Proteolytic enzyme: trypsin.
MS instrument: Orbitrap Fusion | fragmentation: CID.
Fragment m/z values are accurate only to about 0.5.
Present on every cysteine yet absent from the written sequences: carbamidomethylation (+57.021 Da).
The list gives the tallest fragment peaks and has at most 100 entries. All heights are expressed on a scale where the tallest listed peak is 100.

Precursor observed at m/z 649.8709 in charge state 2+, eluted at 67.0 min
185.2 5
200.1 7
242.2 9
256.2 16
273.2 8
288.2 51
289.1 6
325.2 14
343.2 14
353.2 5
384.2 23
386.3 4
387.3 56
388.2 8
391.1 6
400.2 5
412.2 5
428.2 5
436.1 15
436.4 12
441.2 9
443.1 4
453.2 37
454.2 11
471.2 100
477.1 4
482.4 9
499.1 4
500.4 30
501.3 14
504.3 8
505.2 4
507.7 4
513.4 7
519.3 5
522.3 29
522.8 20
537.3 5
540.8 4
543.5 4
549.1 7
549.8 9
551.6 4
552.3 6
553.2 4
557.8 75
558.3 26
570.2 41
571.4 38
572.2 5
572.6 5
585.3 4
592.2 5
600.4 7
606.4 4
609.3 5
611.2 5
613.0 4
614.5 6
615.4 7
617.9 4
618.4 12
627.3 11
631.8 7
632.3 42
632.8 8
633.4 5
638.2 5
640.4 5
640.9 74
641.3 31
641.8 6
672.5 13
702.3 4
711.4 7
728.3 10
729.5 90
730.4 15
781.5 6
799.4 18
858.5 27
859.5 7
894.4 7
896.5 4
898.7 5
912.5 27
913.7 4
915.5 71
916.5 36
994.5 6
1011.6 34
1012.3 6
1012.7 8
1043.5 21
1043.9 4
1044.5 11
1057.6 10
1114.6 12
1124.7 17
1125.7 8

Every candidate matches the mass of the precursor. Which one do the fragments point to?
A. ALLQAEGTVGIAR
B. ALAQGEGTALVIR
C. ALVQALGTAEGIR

ALAQGEGTALVIR, option B.

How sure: 99%
Fragment annotation:
m/z 288.2: y2
m/z 387.3: y3
m/z 500.4: y4
m/z 672.5: y6
m/z 729.5: y7
m/z 858.5: y8
m/z 915.5: y9
m/z 1043.5: y10
m/z 522.3: y10++
m/z 1114.6: y11
m/z 557.8: y11++
m/z 185.2: b2
m/z 256.2: b3
m/z 384.2: b4
m/z 441.2: b5
m/z 570.2: b6
m/z 627.3: b7
m/z 728.3: b8
m/z 799.4: b9
m/z 912.5: b10
m/z 1011.6: b11
m/z 1124.7: b12
m/z 482.4: y4-H2O
m/z 552.3: b6-H2O
m/z 609.3: b7-H2O
m/z 894.4: b10-H2O
m/z 994.5: b11-NH3
m/z 640.9: prec-H2O++
m/z 388.2: y3 iso1
m/z 730.4: y7 iso1
m/z 859.5: y8 iso1
m/z 916.5: y9 iso1
m/z 1125.7: b12 iso1